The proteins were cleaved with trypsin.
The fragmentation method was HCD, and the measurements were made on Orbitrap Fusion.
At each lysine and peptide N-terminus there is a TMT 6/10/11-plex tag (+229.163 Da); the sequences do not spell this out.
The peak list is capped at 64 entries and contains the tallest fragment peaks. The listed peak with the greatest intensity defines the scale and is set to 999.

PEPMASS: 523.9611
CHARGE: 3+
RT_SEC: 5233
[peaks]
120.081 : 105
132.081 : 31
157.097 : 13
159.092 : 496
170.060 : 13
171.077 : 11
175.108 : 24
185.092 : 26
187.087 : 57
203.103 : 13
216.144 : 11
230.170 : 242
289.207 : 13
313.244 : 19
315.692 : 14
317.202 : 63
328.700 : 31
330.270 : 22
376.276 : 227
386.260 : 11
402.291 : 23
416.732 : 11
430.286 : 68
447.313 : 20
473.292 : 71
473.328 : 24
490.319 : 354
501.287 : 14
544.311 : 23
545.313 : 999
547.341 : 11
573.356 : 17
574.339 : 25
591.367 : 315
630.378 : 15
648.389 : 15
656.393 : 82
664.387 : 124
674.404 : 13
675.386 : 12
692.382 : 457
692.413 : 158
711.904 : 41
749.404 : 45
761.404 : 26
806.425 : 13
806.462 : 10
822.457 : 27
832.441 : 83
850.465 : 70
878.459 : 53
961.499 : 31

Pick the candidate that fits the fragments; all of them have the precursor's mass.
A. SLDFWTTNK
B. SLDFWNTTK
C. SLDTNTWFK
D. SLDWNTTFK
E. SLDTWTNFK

Answer: A (SLDFWTTNK). Matched b and y ions stand at 9 for A, 7 for B, 4 for C, 4 for D and 5 for E.

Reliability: very strong, 99%
Annotated peaks: 376.276 = y1, 490.319 = y2, 591.367 = y3, 692.413 = y4, 317.202 = b1, 430.286 = b2, 545.313 = b3, 692.382 = b4, 878.459 = b5, 473.292 = y2-NH3, 573.356 = y3-H2O, 574.339 = y3-NH3, 674.404 = y4-H2O, 675.386 = y4-NH3, 961.499 = b6-H2O, 289.207 = a1, 402.291 = a2, 664.387 = a4, 850.465 = a5, 175.108 = internal-TT-CO, 185.092 = internal-TT-H2O, 203.103 = internal-TT, 120.081 = immonium F, 159.092 = immonium W, 230.170 = cleaved tag